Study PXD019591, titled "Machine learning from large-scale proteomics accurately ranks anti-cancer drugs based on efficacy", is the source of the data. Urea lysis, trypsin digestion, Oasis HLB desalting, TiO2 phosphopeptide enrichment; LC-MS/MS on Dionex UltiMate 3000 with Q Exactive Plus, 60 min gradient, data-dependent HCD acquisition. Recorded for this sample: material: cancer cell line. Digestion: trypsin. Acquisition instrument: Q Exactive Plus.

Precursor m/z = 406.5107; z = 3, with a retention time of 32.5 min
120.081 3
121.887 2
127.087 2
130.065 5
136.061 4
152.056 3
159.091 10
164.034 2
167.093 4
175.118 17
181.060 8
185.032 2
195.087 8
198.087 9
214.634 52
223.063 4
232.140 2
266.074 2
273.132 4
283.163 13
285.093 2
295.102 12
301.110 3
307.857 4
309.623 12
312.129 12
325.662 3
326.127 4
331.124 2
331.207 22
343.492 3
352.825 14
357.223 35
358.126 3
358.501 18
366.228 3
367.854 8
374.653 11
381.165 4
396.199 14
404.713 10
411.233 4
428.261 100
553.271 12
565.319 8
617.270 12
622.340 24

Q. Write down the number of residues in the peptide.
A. Its length is 10 residues.

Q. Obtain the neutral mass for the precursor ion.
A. By the relation M = (m/z − 1.00728) × 3, M is 1216.510 Da.

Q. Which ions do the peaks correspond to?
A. 175.118: y(1); 331.207: y(3); 428.261: y(4); 214.634: y(4) 2+; 565.319: y(5); 283.163: y(5) 2+; 622.340: y(6); 404.713: y(7) 2+; 411.233: y(4)-NH3; 396.199: y(7)-NH3 2+; 198.087: b(2)-H3PO4; 312.129: b(3)-H3PO4; 167.093: internal GH-CO; 195.087: internal GH; 381.165: internal WGH; 159.091: immonium W

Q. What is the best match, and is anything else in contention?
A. S(+79.97)QNWGHPGVR
Estimated confidence: very strong, 99%

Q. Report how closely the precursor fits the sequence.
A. We calculate m/z 406.5119, so the error is -3.0 ppm.